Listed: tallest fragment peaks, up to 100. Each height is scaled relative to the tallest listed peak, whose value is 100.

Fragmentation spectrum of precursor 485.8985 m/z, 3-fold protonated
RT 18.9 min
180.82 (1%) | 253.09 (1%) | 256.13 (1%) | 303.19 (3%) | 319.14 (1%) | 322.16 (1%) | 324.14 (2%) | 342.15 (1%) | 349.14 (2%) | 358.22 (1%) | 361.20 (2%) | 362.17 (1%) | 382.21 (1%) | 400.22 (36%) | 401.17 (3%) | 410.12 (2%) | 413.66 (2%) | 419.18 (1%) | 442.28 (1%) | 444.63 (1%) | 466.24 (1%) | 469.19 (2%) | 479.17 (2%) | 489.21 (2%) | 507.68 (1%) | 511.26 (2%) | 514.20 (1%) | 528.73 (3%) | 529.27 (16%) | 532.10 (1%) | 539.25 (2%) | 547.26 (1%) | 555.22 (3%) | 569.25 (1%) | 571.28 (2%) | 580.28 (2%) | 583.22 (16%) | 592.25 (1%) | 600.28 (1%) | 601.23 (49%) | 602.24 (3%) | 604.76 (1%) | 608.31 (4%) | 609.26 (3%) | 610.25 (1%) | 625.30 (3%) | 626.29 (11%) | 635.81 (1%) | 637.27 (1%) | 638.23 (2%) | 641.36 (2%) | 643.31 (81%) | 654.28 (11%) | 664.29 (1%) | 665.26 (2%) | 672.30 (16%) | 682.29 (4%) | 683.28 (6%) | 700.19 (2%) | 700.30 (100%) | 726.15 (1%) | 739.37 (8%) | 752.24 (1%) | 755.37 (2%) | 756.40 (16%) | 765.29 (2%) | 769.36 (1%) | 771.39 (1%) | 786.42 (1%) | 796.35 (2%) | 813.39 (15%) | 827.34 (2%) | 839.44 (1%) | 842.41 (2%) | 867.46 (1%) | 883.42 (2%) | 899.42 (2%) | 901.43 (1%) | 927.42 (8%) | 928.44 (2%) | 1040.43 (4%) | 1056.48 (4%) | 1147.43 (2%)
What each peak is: y4 400.22 | y5 529.27 | y6 643.31 | y6++ 322.16 | y7 756.40 | b2 253.09 | b5 601.23 | b6 700.30 | b7 813.39 | b8 927.42 | b9 1056.48 | b9++ 528.73 | y5-H2O 511.26 | y5-H2O++ 256.13 | y6-H2O 625.30 | y6-NH3 626.29 | y7-NH3 739.37 | b4-H2O 469.19 | b5-H2O 583.22 | b6-H2O 682.29 | b6-NH3 683.28 | b6-NH3++ 342.15 | b7-NH3 796.35 | a6 672.30 | a8 899.42
Match: DHFSNVLNEPAGR - strong, 90%
Calculated monoisotopic mass: 1454.6902 Da
Precursor mass error: -11.4 ppm
Species: Periconia digitata
Precursor neutral mass: 1454.674 Da

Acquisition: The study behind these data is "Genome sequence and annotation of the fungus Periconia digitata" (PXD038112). The specimen is from Periconia digitata. Conditions of this sample: strain: Y3 (CNCM I-4278); material: mycelium. Protease: trypsin. Instrument for these spectra: timsTOF Pro.